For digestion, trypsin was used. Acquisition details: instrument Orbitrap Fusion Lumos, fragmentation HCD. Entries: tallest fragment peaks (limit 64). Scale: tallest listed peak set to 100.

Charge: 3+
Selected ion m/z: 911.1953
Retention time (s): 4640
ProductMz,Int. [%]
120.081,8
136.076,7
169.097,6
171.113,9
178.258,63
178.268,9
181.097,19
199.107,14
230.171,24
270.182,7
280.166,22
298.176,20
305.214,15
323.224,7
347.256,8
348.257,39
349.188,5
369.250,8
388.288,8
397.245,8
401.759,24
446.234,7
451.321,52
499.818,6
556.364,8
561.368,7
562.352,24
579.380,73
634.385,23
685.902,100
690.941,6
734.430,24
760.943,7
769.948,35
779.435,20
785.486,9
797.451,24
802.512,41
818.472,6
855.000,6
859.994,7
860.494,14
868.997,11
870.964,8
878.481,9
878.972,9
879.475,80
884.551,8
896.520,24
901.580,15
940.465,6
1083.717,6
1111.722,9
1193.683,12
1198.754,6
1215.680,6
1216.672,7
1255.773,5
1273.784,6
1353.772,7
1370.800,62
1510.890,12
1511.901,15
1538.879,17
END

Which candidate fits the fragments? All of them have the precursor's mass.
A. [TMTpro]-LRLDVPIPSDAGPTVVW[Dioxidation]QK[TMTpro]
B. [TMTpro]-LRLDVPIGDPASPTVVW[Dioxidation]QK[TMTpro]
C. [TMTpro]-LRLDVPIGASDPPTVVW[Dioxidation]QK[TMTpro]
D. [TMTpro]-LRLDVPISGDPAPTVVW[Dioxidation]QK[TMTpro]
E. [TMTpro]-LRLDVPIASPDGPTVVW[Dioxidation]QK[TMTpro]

D: [TMTpro]-LRLDVPISGDPAPTVVW[Dioxidation]QK[TMTpro]. Count the b and y ions that match: 15 for A, 15 for B, 15 for C, 20 for D and 15 for E.

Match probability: 90%
Marked peaks:
169.097  int(PA)
171.113  int(PT-CO)
181.097  int(PT-H2O)
199.107  int(PT)
280.166  int(PIS-H2O)
298.176  int(PIS)
305.214  whole tag
397.245  int(VPIS)
401.759  b4++
451.321  y1
499.818  b6++
556.364  b7++
561.368  y2-H2O
562.352  y2-NH3
579.380  y2
685.902  b10++
734.430  b11++
760.943  b12-H2O++
769.948  b12++
779.435  y3-H2O
785.486  b4-NH3
797.451  y3
802.512  b4
818.472  b13++
859.994  b14-H2O++
860.494  b14-NH3++
868.997  b14++
884.551  b5-NH3
896.520  y4
901.580  b5
1083.717  a7
1111.722  b7
1193.683  y7
1198.754  b8
1255.773  b9
1353.772  b10-NH3
1370.800  b10
1510.890  a12
1511.901  a12 isotope
1538.879  b12